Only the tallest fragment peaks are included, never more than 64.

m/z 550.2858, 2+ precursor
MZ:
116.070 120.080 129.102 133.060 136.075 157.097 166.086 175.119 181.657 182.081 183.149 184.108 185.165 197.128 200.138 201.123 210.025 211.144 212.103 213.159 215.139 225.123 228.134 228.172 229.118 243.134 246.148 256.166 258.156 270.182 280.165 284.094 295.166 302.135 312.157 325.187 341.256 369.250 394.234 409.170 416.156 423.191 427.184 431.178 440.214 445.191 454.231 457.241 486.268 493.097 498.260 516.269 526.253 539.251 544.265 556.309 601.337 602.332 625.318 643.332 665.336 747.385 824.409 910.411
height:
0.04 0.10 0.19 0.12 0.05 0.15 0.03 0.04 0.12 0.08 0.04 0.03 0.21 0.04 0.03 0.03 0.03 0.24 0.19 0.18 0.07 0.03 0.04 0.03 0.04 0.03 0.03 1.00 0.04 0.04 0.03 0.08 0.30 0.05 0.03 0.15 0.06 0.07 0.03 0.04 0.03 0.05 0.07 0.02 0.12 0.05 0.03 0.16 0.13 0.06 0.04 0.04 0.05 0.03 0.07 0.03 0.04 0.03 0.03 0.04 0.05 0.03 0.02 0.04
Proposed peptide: ELSDVVPNLN (0.99)
Modified residues: none | Formula: C47H78N12O18 | Monoisotopic mass: 1098.5557 Da | Share of listed intensity explained: 19% | Bonds covered: 6 of 9 | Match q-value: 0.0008 | Source protein: Thioredoxin (trxA, P9WG67) | Protein's organism: Mycobacterium tuberculosis | Order not shown by the fragments: E1-L2, S3-D4, P7-N8
What each peak is: y1 (133.06) | a2 (215.14) | b2-H2O (225.12) | y2-H2O (228.13) | y2-NH3 (229.12) | b2 (243.13) | y2 (246.15) | b3-H2O (312.16) | b4-H2O (427.18) | y4-NH3 (440.21) | b4 (445.19) | y4 (457.24) | a5 (516.27) | b5-H2O (526.25) | b5 (544.27) | y5 (556.31) | b6-H2O (625.32) | b6 (643.33)

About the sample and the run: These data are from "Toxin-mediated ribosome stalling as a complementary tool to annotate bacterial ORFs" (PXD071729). The sample derives from Mycobacterium tuberculosis H37Rv. The study uses induction of the ribosome-stalling toxin VapC4 in Mycobacterium tuberculosis to find newly synthesized proteins and help annotate open reading frames. A vapC4 expression plasmid was induced (or not) with anhydrotetracycline in a parental strain and a vapBC4 deletion strain, and nascent proteins were labelled and enriched. Digestion: trypsin. The data come from Orbitrap Eclipse.